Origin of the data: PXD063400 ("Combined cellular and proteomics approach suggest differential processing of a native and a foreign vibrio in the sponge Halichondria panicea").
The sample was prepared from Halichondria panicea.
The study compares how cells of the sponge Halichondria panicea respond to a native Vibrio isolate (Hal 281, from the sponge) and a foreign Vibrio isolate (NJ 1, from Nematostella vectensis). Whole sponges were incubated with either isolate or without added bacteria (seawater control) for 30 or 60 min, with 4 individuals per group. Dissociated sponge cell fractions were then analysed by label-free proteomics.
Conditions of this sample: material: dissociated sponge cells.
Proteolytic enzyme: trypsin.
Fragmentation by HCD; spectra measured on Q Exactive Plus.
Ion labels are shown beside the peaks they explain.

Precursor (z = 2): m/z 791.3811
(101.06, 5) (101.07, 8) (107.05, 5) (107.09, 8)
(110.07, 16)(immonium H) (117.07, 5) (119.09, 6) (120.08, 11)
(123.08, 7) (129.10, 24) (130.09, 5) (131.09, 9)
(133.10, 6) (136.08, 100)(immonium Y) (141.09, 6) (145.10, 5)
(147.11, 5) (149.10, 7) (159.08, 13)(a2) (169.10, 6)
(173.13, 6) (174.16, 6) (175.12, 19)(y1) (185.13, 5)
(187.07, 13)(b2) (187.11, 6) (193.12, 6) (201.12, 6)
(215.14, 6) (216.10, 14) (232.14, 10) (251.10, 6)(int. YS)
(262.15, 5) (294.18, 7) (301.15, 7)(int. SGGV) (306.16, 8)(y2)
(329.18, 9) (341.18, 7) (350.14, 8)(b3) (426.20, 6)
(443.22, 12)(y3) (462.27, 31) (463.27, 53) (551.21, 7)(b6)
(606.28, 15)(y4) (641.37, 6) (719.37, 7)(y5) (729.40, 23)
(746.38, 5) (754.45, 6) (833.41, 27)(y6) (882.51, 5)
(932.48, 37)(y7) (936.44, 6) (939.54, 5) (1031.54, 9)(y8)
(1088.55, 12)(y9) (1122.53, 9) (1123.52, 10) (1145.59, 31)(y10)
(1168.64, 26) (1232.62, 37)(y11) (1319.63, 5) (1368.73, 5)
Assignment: DAYSGGVVNLYHMR (99%)
Modifications: none
Molecular formula: C69H104N20O21S
Monoisotopic mass: 1580.7406 Da
Precursor mass error: +4.5 ppm
Share of listed intensity explained: 48%
Source protein: Proteasome subunit beta (A0A3Q8QF19)
Location: 243-256
Measured neutral mass: 1580.748 Da